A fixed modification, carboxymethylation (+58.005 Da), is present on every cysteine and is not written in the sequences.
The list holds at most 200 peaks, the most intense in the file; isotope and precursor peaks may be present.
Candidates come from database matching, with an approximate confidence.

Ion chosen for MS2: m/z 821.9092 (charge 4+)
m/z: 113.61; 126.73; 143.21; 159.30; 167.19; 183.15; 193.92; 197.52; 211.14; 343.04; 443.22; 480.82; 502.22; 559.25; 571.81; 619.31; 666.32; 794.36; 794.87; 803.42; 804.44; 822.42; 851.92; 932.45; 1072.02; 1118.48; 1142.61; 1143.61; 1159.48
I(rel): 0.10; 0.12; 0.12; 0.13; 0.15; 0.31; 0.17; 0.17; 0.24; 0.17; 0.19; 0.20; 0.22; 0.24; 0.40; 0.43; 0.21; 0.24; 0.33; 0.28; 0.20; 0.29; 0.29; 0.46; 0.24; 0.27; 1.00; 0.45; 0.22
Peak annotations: no ion series assigned
Matches: unidentified
Precursor neutral mass: 3283.608 Da

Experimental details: The material is from Homo sapiens. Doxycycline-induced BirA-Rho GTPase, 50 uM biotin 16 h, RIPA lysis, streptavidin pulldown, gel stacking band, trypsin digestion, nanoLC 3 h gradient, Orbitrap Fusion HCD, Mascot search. Recorded for this sample: material: immortalized podocytes, streptavidin pulldown. The protease used was trypsin. Source instrument: Orbitrap Fusion.